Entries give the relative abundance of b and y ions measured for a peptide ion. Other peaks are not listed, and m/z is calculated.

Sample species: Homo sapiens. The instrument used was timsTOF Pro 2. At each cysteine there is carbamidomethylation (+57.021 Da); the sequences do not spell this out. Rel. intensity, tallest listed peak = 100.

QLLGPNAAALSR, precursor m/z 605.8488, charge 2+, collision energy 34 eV
355.234 59 b3
446.272 36 y4
517.309 10 y5
588.346 57 y6
702.389 23 y7
799.442 51 y8
856.464 100 y9
969.548 71 y10
1082.632 38 y11

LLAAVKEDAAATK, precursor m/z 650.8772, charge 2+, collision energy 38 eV
227.175 91 b2
248.160 31 y2
298.213 100 b3
319.198 40 y3
369.250 51 b4
390.235 36 y4
461.272 41 y5
468.318 27 b5
576.299 24 y6
596.413 31 b6
705.341 43 y7
725.456 40 b7
833.436 70 y8
840.483 16 b8
911.520 17 b9
932.505 41 y9
982.557 17 b10
1003.542 31 y10
1053.594 13 b11
1074.579 44 y11
1154.642 17 b12
1187.663 29 y12

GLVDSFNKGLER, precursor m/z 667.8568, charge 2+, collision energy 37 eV
474.267 81 y4
602.362 64 y5
716.405 64 y6
733.352 22 b7
863.473 47 y7
1065.532 100 y9
1160.595 23 b11
1164.601 38 y10

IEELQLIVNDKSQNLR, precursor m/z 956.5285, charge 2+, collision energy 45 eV
243.134 90 b2
372.177 60 b3
485.261 75 b4
530.305 55 y4
613.319 91 b5
617.337 96 y5
726.403 47 b6
745.432 100 y6
839.487 47 b7
860.458 53 y7
938.556 39 b8
974.501 9 y8
1073.570 38 y9
1167.626 27 b10
1186.654 50 y10
1295.721 35 b11
1299.738 17 y11
1427.797 9 y12
1540.881 40 y13

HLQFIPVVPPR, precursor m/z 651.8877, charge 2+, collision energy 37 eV
379.209 58 b3
468.293 81 y4
526.277 75 b4
639.361 45 b5
664.414 100 y6
777.498 64 y7
924.567 51 y8
934.551 50 b8
1052.625 63 y9
1165.709 49 y10

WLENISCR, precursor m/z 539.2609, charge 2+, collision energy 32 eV
300.171 14 b2
335.150 37 y2
422.182 22 y3
535.266 8 y4
649.309 37 y5
778.351 100 y6
891.435 31 y7
903.403 23 b7

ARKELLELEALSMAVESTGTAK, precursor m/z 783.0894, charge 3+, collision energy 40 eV
376.219 13 y4
396.709 41 y8^2
420.751 52 b7^2
477.267 27 y5
541.814 51 b9^2
564.299 30 y6
577.332 54 b10^2
598.367 31 b5
633.324 48 y13^2
633.874 34 b11^2
677.390 42 b12^2
693.341 37 y7
711.451 74 b6
742.911 47 b13^2
778.429 43 b14^2
792.410 100 y8
827.963 54 b15^2
840.494 35 b7
863.447 44 y9
875.451 5 y17^2
953.578 41 b8
994.487 31 y10
996.514 33 y19^2
1081.519 71 y11
1082.620 19 b9
1153.658 23 b10
1194.604 24 y12
1265.641 48 y13
1266.742 25 b11
1353.774 31 b12
1394.683 17 y14

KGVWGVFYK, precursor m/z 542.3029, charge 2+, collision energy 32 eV
285.192 85 b3
310.176 100 y2
457.245 77 y3
471.271 57 b4
528.293 65 b5
556.313 40 y4
613.334 91 y5
627.361 94 b6
774.430 76 b7
799.414 71 y6
898.482 57 y7
937.493 56 b8
955.504 56 y8

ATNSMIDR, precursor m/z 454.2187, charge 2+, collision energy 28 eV
290.146 53 y2
374.167 61 b4
403.230 60 y3
505.208 47 b5
534.270 100 y4
618.292 24 b6
621.302 49 y5
735.345 67 y6
836.393 9 y7

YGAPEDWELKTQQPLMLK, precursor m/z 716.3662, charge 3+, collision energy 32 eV
221.092 97 b2
260.197 88 y2
292.129 66 b3
518.225 60 b5
601.374 24 y5
757.924 51 y12^2
857.491 35 y7
879.958 49 y14^2
928.485 96 y15^2
948.373 57 b8
958.539 34 y8
964.003 76 y16^2
992.514 52 y17^2
1000.993 100 b17^2

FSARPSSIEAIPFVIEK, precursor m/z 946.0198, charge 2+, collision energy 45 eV
488.308 59 y4
732.429 83 y6
1046.526 59 b10
1159.611 52 b11
1403.732 100 b13

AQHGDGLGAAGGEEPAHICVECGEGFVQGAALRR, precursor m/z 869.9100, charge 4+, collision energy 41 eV
337.162 77 b3
394.183 76 b4
566.232 36 b6
643.400 100 y6
679.316 65 b7
736.337 44 b8
775.381 57 y14^2
807.374 8 b9
824.915 96 y15^2
834.890 32 b18^2
870.527 48 y8
878.411 59 b10
961.472 54 y17^2
1108.976 39 b22^2
1114.047 46 y20^2
1121.497 44 b13
1250.540 16 b14
1271.600 55 y23^2
1300.111 75 y24^2

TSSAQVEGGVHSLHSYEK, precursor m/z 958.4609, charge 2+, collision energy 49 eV
276.119 30 b3
347.156 61 b4
439.219 28 y3
475.215 51 b5
526.251 100 y4
574.283 27 b6
663.310 20 y5
703.326 16 b7
760.347 25 b8
776.394 32 y6
817.369 68 b9
863.426 26 y7
916.437 19 b10
1000.485 90 y8
1053.496 36 b11
1099.553 25 y9
1140.528 44 b12
1156.575 17 y10
1213.596 32 y11
1253.612 25 b13
1342.639 30 y12
1390.671 34 b14
1441.707 12 y13
1477.703 31 b15
1569.766 25 y14
1640.766 25 b16
1640.803 26 y15